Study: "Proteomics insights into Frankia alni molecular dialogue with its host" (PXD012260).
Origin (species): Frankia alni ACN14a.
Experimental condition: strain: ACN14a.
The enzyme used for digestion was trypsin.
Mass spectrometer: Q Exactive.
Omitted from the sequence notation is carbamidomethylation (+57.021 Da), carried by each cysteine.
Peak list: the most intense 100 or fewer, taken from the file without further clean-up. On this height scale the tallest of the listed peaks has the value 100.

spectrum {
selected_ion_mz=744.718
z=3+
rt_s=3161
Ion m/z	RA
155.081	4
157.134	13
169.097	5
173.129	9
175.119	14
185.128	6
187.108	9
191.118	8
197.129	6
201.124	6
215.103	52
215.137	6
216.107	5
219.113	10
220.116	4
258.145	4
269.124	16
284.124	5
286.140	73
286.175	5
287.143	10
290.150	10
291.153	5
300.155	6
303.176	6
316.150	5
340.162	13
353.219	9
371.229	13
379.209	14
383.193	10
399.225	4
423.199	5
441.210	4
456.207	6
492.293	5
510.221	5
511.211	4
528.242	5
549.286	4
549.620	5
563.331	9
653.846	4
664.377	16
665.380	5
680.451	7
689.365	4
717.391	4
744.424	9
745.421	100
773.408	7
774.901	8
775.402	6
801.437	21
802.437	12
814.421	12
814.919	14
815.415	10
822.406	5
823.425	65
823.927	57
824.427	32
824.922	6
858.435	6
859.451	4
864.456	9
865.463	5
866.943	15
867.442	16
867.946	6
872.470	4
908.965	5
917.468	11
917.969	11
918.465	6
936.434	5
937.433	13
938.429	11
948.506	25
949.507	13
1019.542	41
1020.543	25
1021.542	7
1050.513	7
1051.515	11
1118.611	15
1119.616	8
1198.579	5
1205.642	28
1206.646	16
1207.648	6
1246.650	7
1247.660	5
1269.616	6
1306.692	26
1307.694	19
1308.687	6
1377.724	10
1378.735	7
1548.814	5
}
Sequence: VDAITSPGNATSVAFHTAIGFR [99%]
PTMs: none
Bond coverage: 18 of 21
From protein: N-acetyltransferase domain-containing protein (FRAAL3741, Q0RJC8)
Neutral mass: 2231.132 Da
Residues the ladder does not order: V1-D2, G8-N9, G20-F21
Assigned peaks:
* 286.14 = b3
* 823.43 = y16 2+
* 823.93 = y16 2+ isotope
* 215.10 = b2
* 1019.54 = y9
* 824.43 = y16 2+ 2nd isotope
* 1205.64 = y11
* 1306.69 = y12
* 1020.54 = y9 isotope
* 948.51 = y8
* 801.44 = y7
* 1307.69 = y12 isotope
* 1206.65 = y11 isotope
* 664.38 = y6
* 867.44 = y17 2+ isotope
* 269.12 = int PGN
* 866.94 = y17 2+
* 1118.61 = y10
* 175.12 = y1
* 379.21 = y3
* 814.92 = y16-NH3 2+
* 371.23 = a4
* 157.13 = int AI-CO
* 340.16 = int PGNA
* 949.51 = y8 isotope
* 814.42 = y16-H2O 2+
* 802.44 = y7 isotope
* 917.97 = y18 2+ isotope
* 917.47 = y18 2+
* 815.42 = y16-NH3 2+ isotope
* 219.11 = int AF
* 287.14 = b3 isotope
* 1377.72 = y13
* 187.11 = a2
* 563.33 = y5
* 191.12 = int AF-CO
* 1119.62 = y10 isotope
* 774.90 = y15 2+
* 1021.54 = y9 2nd isotope
* 1378.74 = y13 isotope
* 867.95 = y17 2+ 2nd isotope
* 824.92 = y16 2+ 3rd isotope
* 215.14 = int IT
* 858.44 = y17-NH3 2+
* 775.40 = y15 2+ isotope
* 918.47 = y18 2+ 2nd isotope
* 1308.69 = y12 2nd isotope
* 197.13 = int IT-H2O
* 185.13 = int AI
* 1207.65 = y11 2nd isotope
* 300.16 = int DAI
* 286.18 = int AIT
* 665.38 = y6 isotope
* 528.24 = int PGNATS
* 216.11 = b2 isotope
* 492.29 = y4
* 441.21 = int PGNAT
* 689.37 = y13 2+
* 155.08 = int PG
* 653.85 = y12 2+
* 399.23 = b4
* 258.15 = a3